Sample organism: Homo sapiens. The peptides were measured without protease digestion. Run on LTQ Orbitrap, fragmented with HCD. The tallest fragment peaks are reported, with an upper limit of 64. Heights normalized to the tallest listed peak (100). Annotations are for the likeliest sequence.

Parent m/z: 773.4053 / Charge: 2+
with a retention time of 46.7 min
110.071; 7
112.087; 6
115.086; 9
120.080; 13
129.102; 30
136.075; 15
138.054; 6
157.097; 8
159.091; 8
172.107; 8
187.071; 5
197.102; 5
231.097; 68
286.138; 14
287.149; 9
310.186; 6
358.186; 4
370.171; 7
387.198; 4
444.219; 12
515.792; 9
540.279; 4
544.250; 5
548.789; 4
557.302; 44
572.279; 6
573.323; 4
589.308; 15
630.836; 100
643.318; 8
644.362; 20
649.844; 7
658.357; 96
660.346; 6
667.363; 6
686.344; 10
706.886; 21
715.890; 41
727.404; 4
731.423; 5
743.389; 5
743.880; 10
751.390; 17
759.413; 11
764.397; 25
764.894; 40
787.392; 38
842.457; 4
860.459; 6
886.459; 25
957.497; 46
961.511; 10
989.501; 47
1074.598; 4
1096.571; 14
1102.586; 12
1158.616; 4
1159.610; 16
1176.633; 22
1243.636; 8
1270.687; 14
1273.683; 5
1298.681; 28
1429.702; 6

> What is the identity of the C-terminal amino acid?
D (aspartate).

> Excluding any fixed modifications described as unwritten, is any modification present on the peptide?
The answer is no.

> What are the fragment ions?
imm R-NH3 at 112.09 | imm F at 120.08 | a2+ at 129.10 | b2+ at 157.10 | internal GE at 187.07 | y2+ at 231.10 | b3+ at 286.14 | y3-NH3+ at 370.17 | y3+ at 387.20 | y4+ at 444.22 | y5-NH3+ at 540.28 | y10-NH3++ at 548.79 | y5+ at 557.30 | b5-NH3+ at 572.28 | b5+ at 589.31 | y11++ at 630.84 | b6-NH3+ at 643.32 | b12-NH3++ at 649.84 | b12++ at 658.36 | b6+ at 660.35 | y6+ at 686.34 | b13++ at 706.89 | b7+ at 759.41 | precursor-H2O++ at 764.40 | precursor-NH3++ at 764.89 | y7+ at 787.39 | b8-H2O+ at 842.46 | b8+ at 860.46 | y8+ at 886.46 | y9+ at 957.50 | a9+ at 961.51 | b9+ at 989.50 | a10+ at 1074.60 | y10-NH3+ at 1096.57 | b10+ at 1102.59 | b11+ at 1159.61 | y11-NH3+ at 1243.64 | b12-NH3+ at 1298.68 | y13-NH3+ at 1429.70

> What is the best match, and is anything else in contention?
VGEFRAVTELGRPD
Posterior probability: 99%